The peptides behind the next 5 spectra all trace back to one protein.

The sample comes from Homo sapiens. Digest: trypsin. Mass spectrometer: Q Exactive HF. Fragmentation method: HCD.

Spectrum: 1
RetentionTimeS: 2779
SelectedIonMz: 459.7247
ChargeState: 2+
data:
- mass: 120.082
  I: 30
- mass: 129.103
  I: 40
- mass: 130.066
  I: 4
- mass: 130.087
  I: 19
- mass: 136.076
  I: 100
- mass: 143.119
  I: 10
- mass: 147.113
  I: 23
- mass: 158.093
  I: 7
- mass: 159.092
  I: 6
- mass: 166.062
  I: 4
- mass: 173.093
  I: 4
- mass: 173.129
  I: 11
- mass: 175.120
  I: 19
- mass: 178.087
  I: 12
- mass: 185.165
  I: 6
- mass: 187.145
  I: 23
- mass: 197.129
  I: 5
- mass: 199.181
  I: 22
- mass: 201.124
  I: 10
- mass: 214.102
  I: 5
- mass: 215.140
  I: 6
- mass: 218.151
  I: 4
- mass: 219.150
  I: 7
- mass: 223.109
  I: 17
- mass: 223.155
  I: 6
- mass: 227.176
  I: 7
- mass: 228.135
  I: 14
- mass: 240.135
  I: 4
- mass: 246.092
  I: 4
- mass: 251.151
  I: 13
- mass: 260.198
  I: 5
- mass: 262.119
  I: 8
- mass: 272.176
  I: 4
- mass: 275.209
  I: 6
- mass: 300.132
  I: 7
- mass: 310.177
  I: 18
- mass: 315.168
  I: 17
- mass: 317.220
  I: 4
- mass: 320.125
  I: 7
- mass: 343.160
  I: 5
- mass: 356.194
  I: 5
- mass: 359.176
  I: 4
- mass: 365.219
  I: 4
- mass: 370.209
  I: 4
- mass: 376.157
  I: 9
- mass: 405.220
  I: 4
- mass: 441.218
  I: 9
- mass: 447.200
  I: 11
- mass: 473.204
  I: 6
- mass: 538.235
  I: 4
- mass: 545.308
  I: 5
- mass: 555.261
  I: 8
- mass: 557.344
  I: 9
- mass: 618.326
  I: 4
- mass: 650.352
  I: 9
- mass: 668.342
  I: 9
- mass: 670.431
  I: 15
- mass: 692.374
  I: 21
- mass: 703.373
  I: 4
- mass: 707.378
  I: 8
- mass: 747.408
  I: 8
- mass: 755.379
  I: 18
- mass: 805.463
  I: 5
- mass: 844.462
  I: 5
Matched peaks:
y1 +K	147.113
y2 +Y	310.177
y3 +M	441.218
y4 +N	555.261
y5 +L	668.342
y6 +S	755.379
y1-H2O	129.103
y1-NH3	130.087
y4-NH3	538.235
a2	223.109
int SLN	315.168
int LNM	359.176
Imm-Y	136.076
Peptide call: YSLNMYK
Conf.: 0.99
Could also be: -

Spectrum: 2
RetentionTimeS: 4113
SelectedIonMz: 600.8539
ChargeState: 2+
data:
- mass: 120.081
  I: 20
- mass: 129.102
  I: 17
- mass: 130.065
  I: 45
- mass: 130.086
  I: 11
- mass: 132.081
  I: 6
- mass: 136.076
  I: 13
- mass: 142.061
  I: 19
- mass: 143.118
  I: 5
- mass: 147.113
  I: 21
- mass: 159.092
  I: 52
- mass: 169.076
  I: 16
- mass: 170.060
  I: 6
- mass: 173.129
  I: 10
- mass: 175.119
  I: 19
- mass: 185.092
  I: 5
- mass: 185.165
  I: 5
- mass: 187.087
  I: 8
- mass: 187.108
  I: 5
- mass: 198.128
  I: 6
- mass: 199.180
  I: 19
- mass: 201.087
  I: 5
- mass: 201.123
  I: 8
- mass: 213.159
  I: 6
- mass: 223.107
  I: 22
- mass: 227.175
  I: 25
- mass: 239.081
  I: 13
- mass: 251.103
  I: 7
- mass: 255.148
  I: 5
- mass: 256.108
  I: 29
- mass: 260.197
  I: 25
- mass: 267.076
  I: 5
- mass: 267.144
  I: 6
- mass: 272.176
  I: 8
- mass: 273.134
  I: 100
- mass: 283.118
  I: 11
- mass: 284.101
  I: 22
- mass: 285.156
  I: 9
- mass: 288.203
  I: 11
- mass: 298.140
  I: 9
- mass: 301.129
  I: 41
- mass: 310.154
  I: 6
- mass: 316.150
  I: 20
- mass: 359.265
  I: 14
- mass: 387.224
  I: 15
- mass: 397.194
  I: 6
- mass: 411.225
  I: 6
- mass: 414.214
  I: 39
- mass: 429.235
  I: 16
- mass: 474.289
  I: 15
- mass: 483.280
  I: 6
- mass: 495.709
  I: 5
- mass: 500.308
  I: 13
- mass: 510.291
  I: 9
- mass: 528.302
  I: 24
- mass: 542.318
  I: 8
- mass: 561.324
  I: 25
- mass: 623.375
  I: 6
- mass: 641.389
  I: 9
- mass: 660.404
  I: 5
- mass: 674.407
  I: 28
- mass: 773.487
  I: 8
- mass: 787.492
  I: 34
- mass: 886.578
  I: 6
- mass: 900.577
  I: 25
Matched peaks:
y1 +K	147.113
y2 +L	260.197
y3 +V	359.265
y4 +D	474.289
y5 +S	561.324
y6 +L	674.407
y7 +L	787.492
y8 +L	900.577
b2 +NW	301.129
b3 +L	414.214
y1-H2O	129.102
y1-NH3	130.086
b2-H2O	283.118
b2-NH3	284.101
a2	273.134
int LS-CO	173.129
int VL-CO	185.165
int LL-CO	199.180
int LS	201.123
int VL	213.159
int LL	227.175
int LSD-H2O	298.140
int LSD	316.150
int LLSD	429.235
Imm-W	159.092
Peptide call: NWLLLSDVLK
Conf.: 0.99
Could also be: -

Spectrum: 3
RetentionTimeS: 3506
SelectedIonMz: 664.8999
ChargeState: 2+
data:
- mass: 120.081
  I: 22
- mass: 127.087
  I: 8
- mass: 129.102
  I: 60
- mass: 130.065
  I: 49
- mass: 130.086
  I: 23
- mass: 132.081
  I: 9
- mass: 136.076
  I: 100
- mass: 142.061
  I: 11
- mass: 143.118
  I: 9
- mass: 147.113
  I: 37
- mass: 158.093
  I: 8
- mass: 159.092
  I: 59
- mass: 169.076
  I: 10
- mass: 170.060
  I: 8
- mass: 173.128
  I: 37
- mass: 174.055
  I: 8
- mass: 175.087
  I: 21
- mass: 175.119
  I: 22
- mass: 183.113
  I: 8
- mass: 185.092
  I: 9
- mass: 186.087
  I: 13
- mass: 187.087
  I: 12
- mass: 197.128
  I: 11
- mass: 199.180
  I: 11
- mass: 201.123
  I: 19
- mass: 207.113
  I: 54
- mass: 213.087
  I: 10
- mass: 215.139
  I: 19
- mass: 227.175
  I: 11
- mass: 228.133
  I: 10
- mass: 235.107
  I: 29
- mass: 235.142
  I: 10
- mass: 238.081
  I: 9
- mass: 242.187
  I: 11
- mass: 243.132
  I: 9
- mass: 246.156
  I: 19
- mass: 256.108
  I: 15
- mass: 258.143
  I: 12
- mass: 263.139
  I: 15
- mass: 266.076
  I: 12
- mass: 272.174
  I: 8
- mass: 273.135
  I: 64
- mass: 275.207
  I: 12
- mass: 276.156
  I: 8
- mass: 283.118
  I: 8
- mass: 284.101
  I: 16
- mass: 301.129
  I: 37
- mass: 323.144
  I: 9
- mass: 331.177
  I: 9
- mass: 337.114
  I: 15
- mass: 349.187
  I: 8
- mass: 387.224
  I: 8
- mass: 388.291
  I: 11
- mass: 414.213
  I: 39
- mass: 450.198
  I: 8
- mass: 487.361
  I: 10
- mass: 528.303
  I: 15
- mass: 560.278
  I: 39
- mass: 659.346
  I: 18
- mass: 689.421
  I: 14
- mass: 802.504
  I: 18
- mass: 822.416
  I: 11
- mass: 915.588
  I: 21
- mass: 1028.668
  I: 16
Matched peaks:
y1 +K	147.113
y2 +K	275.207
y3 +L	388.291
y4 +V	487.361
y6 +SD	689.421
y7 +L	802.504
y8 +L	915.588
y9 +L	1028.668
b2 +NW	301.129
b3 +L	414.213
y1-H2O	129.102
y1-NH3	130.086
b2-H2O	283.118
b2-NH3	284.101
a2	273.135
Imm-W	159.092
Peptide call: NWLLLSDVLKK
Conf.: 0.99
Could also be: -

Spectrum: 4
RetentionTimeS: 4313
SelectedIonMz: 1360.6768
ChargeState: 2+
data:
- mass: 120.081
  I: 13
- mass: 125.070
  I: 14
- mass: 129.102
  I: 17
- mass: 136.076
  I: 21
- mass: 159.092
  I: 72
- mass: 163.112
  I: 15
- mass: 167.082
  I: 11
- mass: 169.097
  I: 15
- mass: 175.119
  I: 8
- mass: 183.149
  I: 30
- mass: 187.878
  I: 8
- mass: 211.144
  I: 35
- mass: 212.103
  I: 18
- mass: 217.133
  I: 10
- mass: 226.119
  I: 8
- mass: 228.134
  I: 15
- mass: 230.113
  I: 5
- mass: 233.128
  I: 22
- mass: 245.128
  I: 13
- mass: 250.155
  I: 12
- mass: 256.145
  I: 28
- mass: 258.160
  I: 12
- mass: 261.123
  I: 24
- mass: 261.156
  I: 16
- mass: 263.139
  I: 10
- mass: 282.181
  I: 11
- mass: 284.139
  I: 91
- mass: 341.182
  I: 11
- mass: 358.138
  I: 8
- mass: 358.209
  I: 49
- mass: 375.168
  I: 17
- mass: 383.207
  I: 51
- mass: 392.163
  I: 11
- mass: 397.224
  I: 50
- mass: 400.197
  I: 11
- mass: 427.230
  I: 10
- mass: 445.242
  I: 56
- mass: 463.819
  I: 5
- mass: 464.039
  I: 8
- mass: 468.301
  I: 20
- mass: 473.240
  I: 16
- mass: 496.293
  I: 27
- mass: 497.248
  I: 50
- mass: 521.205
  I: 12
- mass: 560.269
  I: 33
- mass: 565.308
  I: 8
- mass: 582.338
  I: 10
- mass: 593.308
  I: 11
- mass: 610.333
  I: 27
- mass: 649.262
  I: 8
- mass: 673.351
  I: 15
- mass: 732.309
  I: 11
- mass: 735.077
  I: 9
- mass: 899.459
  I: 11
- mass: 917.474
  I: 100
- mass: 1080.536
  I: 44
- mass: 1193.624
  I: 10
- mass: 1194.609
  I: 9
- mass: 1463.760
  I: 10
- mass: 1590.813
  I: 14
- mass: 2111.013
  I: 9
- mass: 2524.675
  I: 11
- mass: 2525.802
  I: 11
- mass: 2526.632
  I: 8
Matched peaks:
y2 +NK	261.156
y3 +P	358.209
y4 +S	445.242
y5 +D	560.269
y6 +L	673.351
y8 +PF	917.474
y9 +Y	1080.536
y10 +I	1193.624
y15	1590.813
y19	2111.013
b2 +LP	211.144
b3 +W	397.224
b4 +V	496.293
b5 +N	610.333
y1-H2O	129.102
y3-NH3	341.182
y4-H2O	427.230
y8-H2O	899.459
b5-NH3	593.308
a2	183.149
a5	582.338
int PA	169.097
int NP	212.103
int PF-CO	217.133
int GAT	230.113
int PY-CO	233.128
int PF	245.128
int PW-CO	256.145
int PY	261.123
int PAI	282.181
int PW	284.139
int NPY	375.168
int PWV	383.207
int PYM	392.163
int WVN	400.197
int PFLD	473.240
int PWVN	497.248
int PYME	521.205
int PYMEGA	649.262
Imm-F	120.081
Imm-Y	136.076
Imm-W	159.092
Peptide call: LPWVNPYMEGATPAIYPFLDSPNK
Conf.: 0.99
Could also be: -

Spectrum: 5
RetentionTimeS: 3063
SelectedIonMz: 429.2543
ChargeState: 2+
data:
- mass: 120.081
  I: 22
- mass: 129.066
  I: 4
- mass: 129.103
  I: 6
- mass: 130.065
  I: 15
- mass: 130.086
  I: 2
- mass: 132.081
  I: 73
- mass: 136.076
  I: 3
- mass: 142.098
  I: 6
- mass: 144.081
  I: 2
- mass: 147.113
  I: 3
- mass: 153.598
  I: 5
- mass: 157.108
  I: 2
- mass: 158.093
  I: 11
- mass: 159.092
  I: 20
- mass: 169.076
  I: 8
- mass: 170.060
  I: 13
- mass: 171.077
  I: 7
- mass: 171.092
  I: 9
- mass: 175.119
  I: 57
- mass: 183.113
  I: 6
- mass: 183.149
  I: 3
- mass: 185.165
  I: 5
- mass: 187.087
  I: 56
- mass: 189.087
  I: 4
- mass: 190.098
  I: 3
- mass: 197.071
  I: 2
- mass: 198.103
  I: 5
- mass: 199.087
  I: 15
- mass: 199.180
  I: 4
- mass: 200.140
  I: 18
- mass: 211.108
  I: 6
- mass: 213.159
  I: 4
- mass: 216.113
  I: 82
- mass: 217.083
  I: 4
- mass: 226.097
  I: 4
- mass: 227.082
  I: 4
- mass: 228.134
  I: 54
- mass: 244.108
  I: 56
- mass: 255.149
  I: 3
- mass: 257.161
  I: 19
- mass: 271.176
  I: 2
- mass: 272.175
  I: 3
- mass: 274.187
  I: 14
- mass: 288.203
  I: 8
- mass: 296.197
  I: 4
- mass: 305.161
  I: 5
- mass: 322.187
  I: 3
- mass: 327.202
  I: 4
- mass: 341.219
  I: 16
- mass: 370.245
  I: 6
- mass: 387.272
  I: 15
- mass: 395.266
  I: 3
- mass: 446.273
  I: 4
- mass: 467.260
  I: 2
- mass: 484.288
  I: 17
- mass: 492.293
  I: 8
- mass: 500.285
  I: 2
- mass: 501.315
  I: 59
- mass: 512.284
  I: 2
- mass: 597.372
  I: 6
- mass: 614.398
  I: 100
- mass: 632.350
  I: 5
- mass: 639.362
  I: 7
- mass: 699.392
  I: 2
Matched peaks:
y1 +R	175.119
y2 +V	274.187
y3 +I	387.272
y4 +N	501.315
y5 +L	614.398
b2 +GW	244.108
y1-H2O	157.108
y1-NH3	158.093
y2-NH3	257.161
y3-NH3	370.245
y4-NH3	484.288
y5-NH3	597.372
b2-H2O	226.097
a2	216.113
int IV-CO	185.165
int LN-CO	200.140
int IV	213.159
int LN	228.134
int NIV	327.202
int LNI	341.219
Imm-W	159.092
Peptide call: GWLNIVR
Conf.: 0.99
Could also be: -

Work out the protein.
BCL-6 corepressor (BCOR, Q6W2J9).